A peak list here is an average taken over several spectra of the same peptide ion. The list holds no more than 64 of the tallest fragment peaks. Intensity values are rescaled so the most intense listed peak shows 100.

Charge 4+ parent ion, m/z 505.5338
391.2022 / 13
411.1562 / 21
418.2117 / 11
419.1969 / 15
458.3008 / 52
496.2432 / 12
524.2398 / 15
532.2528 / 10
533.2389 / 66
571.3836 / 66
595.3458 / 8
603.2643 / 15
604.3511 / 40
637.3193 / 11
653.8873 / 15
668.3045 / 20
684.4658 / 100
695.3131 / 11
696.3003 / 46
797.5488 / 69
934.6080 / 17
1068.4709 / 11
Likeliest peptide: QLGHNYVGSEHLLLGLLR, probability 90%
Mods: none
Intensity explained: 87%
Bond coverage: 7 of 17
Order not shown by the fragments: Q1-Y6, G8-E10, G15-R18
Labelled peaks: [(411.1562, "int. GSEH"), (418.2117, "b4-18"), (419.1969, "b4-17"), (458.3008, "y4"), (532.2528, "b5-18"), (533.2389, "b5-17"), (571.3836, "y5"), (595.3458, "y11-18^2"), (603.2643, "b11-17^2"), (604.3511, "y11^2"), (653.8873, "y12^2"), (684.4658, "y6"), (695.3131, "b6-18"), (696.3003, "b6-17"), (797.5488, "y7"), (934.6080, "y8")]

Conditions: Origin (species): Zea mays. MS/MS fragmentation: CID.